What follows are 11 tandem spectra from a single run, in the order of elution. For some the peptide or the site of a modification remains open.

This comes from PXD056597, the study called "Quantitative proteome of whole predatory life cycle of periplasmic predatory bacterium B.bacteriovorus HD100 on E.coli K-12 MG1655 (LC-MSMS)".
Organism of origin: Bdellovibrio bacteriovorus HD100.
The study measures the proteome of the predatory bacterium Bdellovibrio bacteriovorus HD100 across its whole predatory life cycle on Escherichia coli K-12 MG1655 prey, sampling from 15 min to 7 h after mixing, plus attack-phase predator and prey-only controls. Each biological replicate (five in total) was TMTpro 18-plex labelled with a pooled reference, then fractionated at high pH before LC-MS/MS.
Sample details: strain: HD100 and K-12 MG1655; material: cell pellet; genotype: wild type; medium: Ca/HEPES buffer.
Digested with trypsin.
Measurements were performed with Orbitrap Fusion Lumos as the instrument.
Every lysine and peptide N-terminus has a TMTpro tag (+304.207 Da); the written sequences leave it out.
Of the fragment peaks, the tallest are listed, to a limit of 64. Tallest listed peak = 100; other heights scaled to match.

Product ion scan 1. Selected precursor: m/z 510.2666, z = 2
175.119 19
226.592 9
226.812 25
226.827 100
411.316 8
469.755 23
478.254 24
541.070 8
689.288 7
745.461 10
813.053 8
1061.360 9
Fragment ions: no ion series assigned
Matches: unidentified
Observed mass: 1018.519 Da

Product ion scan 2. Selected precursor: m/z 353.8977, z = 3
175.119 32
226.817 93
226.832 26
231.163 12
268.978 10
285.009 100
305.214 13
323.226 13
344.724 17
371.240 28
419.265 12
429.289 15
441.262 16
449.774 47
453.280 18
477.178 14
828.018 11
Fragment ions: no ion series assigned
Matches: not identified
Observed mass: 1058.671 Da

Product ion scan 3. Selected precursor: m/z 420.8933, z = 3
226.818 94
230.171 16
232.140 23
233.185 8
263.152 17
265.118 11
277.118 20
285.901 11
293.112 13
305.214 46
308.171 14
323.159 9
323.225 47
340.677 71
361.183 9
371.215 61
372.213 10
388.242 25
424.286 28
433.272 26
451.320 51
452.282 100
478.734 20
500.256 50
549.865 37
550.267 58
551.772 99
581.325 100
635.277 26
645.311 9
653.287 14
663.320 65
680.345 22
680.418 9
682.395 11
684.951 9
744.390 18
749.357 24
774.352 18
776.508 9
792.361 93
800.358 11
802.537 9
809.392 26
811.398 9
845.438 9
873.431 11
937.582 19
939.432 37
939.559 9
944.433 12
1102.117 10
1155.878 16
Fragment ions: 581.325 is b2 | 452.282 is b1 | 792.361 is y6-NH3 | 340.677 is y5^2 | 663.320 is y5-NH3 | 371.215 is y3-NH3 | 500.256 is y4-NH3 | 305.214 is cleaved tag | 424.286 is a1 | 809.392 is y6 | 388.242 is y3 | 680.345 is y5 | 744.390 is b3 | 293.112 is internal EY | 265.118 is internal EY-CO | 873.431 is b4 | 845.438 is a4
Matches:
1. FEYEGRR (confidence 45%)
Observed mass: 1259.658 Da

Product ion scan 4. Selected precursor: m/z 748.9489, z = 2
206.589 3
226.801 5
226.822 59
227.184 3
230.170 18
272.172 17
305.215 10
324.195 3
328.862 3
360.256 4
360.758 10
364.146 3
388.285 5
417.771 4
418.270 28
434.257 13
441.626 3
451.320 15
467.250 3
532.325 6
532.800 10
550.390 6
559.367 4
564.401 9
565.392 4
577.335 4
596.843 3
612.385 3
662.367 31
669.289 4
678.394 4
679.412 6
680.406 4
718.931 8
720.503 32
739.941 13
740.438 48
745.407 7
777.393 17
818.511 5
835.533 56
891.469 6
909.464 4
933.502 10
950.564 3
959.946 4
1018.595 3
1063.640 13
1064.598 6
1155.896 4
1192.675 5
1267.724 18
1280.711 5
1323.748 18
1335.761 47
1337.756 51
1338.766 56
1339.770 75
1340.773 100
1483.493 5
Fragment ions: 835.533 is y4 | 740.438 is precursor-NH3^2 | 720.503 is y3 | 662.367 is b3 | 418.270 is y4^2 | 777.393 is b4 | 451.320 is y1 | 1063.640 is y6 | 434.257 is b1 | 739.941 is precursor-H2O^2 | 305.215 is cleaved tag | 933.502 is b5 | 564.401 is y2 | 532.325 is y6^2 | 818.511 is y4-NH3 | 467.250 is b5^2 | 950.564 is y5
Matches:
1. ELDDRLK (confidence 90%)
Mods: only the fixed ones; Calculated monoisotopic mass: 1495.8855 Da; Matched intensity: 34%; Observed mass: 1495.883 Da

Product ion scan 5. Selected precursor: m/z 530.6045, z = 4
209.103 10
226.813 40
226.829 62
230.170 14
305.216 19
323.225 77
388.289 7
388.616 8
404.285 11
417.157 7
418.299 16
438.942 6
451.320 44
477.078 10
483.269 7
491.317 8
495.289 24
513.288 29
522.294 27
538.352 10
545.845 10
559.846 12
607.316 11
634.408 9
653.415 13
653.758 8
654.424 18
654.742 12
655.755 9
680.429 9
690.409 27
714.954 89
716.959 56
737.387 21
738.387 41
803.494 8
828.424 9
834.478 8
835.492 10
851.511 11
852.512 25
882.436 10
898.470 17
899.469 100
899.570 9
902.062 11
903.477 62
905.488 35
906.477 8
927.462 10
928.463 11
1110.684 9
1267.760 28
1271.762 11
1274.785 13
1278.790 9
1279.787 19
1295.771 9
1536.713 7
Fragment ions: no ion series assigned
Matches: unidentified
Observed mass: 2118.389 Da

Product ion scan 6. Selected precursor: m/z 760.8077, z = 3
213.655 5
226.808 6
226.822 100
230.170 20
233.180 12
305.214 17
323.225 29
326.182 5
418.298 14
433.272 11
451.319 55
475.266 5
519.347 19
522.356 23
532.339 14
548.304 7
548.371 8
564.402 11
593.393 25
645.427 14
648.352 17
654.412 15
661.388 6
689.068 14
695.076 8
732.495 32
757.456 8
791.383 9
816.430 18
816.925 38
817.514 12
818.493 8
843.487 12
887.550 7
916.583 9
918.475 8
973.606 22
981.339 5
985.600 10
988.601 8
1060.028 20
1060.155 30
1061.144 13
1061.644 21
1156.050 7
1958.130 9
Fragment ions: no ion series assigned
Matches: no reliable match
Observed mass: 2279.401 Da

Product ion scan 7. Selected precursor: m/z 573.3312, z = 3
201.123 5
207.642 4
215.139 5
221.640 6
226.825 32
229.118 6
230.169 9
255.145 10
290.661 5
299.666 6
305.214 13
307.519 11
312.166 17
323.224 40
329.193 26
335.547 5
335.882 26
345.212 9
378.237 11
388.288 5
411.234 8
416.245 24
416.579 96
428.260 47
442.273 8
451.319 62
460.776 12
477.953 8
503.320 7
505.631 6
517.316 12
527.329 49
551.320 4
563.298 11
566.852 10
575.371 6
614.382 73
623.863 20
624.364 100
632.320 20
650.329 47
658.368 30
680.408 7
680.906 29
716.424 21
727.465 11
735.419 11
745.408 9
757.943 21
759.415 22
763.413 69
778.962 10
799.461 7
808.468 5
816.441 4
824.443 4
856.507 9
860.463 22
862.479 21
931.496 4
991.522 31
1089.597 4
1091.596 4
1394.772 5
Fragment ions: 614.382 is y2 | 763.413 is b4 | 451.319 is y1 | 650.329 is b3 | 991.522 is b6 | 862.479 is b5 | 632.320 is b3-H2O | 305.214 is cleaved tag | 563.298 is b2 | 727.465 is y3 | 735.419 is a4 | 745.408 is b4-H2O | 856.507 is y4
Matches:
1. EESLVEIYK (confidence 95%)
Mods: only the fixed ones; Calculated monoisotopic mass: 1716.9795 Da; Matched intensity: 31%; Observed mass: 1716.972 Da

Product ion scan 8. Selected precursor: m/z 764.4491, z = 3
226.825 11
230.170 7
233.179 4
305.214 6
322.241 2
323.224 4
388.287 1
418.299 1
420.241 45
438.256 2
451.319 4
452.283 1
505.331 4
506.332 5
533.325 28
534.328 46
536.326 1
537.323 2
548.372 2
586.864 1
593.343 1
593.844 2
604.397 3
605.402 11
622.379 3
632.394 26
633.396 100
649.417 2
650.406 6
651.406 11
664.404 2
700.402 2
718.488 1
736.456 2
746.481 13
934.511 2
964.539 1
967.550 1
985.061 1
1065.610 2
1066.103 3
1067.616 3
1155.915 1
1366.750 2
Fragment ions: no ion series assigned
Matches: no reliable match
Observed mass: 2290.325 Da

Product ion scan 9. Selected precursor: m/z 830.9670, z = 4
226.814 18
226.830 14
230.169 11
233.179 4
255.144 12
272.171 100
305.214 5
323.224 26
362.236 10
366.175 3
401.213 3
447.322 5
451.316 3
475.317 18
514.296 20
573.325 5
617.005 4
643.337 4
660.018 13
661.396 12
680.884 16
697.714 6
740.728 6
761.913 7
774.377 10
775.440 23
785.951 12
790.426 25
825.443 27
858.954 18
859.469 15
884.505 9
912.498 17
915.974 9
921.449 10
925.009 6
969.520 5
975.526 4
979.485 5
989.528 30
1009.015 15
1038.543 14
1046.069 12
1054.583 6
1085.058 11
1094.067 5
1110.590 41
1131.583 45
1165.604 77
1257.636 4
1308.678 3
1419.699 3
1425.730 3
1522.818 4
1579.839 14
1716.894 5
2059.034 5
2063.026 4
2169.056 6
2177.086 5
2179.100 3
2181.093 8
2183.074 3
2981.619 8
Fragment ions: no ion series assigned
Matches: no peptide assigned
Observed mass: 3319.839 Da

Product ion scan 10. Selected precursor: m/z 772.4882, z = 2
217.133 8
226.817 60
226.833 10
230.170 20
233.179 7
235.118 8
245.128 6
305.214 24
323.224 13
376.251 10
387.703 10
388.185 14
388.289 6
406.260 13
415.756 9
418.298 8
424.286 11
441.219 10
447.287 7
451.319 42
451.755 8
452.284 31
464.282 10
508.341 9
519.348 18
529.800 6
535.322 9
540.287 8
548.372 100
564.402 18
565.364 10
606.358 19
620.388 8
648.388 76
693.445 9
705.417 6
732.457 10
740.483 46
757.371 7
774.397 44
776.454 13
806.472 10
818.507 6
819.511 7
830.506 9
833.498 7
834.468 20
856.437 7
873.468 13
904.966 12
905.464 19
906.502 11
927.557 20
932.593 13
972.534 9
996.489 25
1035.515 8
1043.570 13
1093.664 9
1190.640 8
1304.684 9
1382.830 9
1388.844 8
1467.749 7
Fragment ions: 451.319 is y1 | 305.214 is cleaved tag | 564.402 is y2 | 376.251 is b1 | 732.457 is b5 | 1093.664 is b8 | 447.287 is b2 | 833.498 is b6
Matches:
1. AATLATFLK (confidence 75%)
Observed mass: 1542.962 Da

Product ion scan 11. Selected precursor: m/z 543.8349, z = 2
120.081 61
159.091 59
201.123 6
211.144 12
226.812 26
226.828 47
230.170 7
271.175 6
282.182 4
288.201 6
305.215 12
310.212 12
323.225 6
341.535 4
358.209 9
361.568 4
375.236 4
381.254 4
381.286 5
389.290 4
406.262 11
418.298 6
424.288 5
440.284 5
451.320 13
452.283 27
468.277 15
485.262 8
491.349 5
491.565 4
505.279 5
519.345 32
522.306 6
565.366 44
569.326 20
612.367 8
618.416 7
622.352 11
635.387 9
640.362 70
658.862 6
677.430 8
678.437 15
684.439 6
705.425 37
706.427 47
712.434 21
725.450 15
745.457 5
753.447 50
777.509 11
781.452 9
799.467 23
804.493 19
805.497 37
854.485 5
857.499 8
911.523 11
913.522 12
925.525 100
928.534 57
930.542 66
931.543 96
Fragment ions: no ion series assigned
Matches: none found
Observed mass: 1085.655 Da